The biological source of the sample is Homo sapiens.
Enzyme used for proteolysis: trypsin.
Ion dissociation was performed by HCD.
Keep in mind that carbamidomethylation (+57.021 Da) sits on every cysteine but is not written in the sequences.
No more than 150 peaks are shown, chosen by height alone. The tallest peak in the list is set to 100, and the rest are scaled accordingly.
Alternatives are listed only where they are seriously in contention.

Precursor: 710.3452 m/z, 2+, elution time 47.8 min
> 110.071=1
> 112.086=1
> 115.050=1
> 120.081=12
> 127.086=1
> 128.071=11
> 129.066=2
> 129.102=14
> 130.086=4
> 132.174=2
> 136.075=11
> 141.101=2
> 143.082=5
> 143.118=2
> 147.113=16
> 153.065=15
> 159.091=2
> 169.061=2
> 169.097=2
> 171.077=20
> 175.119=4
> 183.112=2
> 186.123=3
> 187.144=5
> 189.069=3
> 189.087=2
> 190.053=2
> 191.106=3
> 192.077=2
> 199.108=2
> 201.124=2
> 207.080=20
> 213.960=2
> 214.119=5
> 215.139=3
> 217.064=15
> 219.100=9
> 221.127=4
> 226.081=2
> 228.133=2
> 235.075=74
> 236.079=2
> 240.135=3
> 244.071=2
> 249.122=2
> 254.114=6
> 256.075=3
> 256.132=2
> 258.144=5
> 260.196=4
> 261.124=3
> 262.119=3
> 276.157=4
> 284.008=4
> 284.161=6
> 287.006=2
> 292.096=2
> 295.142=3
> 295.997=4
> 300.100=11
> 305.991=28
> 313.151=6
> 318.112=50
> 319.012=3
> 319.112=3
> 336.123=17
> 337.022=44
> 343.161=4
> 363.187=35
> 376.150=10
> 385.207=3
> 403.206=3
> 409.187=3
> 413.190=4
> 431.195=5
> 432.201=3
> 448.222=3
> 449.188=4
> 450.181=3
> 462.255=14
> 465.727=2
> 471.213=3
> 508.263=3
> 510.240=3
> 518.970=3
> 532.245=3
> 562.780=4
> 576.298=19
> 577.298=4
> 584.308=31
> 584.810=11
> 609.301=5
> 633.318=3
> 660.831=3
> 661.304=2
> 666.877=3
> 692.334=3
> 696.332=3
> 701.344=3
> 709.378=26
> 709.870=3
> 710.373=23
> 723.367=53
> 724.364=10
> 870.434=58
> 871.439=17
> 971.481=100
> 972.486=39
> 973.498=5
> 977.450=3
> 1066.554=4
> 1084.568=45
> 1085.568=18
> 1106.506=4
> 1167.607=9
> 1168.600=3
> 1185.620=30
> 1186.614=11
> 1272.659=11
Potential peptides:
1. M(+15.99)STLTFFNVSEK, 99%
Modifications: oxidation on M1; Calculated mass: 1418.6752 Da; Precursor mass error: +0.5 ppm; Bonds covered: 11 of 11; Species: Homo sapiens; Residues whose order the peaks leave open: none
Fragment annotation:
  120.081 immonium F
  129.102 y1-H2O
  130.086 y1-NH3
  147.113 y1
  171.077 b2-CH4SO
  186.123 internal-NV-CO
  187.144 internal-TL-CO
  189.087 internal-ST
  207.080 a2
  214.119 internal-NV
  215.139 internal-TL
  217.064 b2-H2O
  221.127 internal-TF-CO
  235.075 b2
  236.079 b2 M+1
  249.122 internal-TF
  258.144 y2-H2O
  262.119 internal-FN
  276.157 y2
  295.142 internal-FF
  318.112 b3-H2O
  319.112 b3-H2O M+1
  336.123 b3
  363.187 y3
  385.207 b4-CH4SO
  409.187 internal-FFN
  431.195 b4-H2O
  448.222 internal-FNVS
  462.255 y4
  532.245 b5-H2O
  576.298 y5
  577.298 y5 M+1
  584.308 y10-H2O++
  584.810 y10-H2O++ M+1
  701.344 p-H2O++
  723.367 y6
  870.434 y7
  871.439 y7 M+1
  971.481 y8
  972.486 y8 M+1
  973.498 y8 M+2
  1066.554 y9-H2O
  1084.568 y9
  1085.568 y9 M+1
  1167.607 y10-H2O
  1185.620 y10
  1186.614 y10 M+1
  1272.659 y11